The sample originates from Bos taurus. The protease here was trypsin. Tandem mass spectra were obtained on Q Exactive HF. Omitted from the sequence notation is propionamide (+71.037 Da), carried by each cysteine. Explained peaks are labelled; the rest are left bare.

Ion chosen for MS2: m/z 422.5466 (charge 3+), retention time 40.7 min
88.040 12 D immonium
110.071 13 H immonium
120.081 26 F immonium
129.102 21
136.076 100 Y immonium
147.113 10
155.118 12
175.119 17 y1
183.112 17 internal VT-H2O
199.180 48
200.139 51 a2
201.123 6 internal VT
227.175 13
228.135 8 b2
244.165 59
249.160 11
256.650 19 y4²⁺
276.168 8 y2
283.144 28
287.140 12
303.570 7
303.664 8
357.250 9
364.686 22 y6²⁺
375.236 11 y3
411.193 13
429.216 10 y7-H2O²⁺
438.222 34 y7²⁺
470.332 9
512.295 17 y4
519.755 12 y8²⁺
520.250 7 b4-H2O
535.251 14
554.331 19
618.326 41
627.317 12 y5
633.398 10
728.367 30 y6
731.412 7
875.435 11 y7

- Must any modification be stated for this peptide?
  No, there is none to report.

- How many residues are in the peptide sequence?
  Length: 10 residues.

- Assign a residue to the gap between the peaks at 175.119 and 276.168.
  Gap of 101.049 observed, consistent with residue mass 101.048 for threonine (T).

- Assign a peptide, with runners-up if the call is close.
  {"NLYFTDHVTR": "99%"}
Another precursor seems to contribute: YKQDVYLLPK/3 at m/z 422.91, with y1 147.113, y2 244.165, y3 357.250, y4 470.332, b4 535.251, y5 633.398